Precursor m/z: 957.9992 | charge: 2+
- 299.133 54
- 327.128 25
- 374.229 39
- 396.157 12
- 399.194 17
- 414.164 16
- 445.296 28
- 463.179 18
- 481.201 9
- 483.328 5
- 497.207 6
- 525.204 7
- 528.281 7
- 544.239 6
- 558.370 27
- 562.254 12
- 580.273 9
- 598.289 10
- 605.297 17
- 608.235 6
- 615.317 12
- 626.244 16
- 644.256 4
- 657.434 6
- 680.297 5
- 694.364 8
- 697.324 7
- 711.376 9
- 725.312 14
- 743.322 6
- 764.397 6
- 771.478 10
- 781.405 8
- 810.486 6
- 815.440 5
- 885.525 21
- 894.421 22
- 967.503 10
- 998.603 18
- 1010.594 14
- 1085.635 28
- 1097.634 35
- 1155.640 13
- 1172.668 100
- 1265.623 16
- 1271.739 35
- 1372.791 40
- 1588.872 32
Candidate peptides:
1. YYSETVSSLNNVLAK[Carbamidomethyl]LG	likely, 70%
2. something unlisted	unlikely, 30%
Measured neutral mass: 1913.984 Da
Annotation: b2 (327.13), b3-H2O (396.16), b3 (414.16), int(LAK[Carbamidomethyl]L) (483.33), b4-H2O (525.20), y5 (558.37), b5-H2O (626.24), b5 (644.26), y6 (657.43), b6-H2O (725.31), b6 (743.32), y7 (771.48), y8 (885.53), y9 (998.60), y10 (1085.64), y11-NH3 (1155.64), y11 (1172.67), y12 (1271.74), y13 (1372.79), y15 (1588.87)

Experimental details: The sample material stems from Arabidopsis thaliana. Experimental condition: strain: Col-0; time: 2.5 weeks growth; medium: soil, 16 hour photoperiod. Enzyme used for proteolysis: trypsin. Run on Q Exactive.